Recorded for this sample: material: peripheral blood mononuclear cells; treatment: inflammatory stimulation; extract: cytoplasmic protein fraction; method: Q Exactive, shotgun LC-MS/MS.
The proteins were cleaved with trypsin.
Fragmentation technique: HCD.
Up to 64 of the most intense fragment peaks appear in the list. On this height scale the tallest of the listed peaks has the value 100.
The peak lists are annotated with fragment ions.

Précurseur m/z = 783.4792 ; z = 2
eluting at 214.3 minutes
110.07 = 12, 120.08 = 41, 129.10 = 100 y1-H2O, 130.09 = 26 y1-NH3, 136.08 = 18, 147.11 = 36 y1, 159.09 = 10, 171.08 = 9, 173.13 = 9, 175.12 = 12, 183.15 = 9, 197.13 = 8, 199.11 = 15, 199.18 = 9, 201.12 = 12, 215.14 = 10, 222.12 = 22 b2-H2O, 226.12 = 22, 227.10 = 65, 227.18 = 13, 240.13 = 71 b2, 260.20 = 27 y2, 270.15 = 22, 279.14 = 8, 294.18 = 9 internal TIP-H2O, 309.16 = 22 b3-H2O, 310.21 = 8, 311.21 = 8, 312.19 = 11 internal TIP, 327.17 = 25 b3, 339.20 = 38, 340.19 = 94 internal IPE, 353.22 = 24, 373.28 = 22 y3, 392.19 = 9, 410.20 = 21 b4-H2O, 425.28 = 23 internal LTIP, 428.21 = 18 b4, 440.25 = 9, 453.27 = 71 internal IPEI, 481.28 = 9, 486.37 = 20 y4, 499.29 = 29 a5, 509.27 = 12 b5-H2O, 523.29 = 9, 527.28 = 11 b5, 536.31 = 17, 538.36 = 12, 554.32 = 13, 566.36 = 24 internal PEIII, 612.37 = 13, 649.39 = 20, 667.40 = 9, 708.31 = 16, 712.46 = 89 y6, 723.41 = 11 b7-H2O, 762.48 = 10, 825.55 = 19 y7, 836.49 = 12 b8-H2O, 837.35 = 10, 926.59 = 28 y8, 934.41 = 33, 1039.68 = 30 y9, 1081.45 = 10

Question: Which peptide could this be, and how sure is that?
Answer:
1) (-17.03)-QKSTVLTIPEIIIK, very high

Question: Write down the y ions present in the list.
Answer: y1, y2, y3, y4, y6, y7, y8 and y9.

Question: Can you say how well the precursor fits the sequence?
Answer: The calculated value is m/z 783.4793, and the resulting error is -0.1 ppm.

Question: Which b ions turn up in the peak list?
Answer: b2, b3, b4 and b5.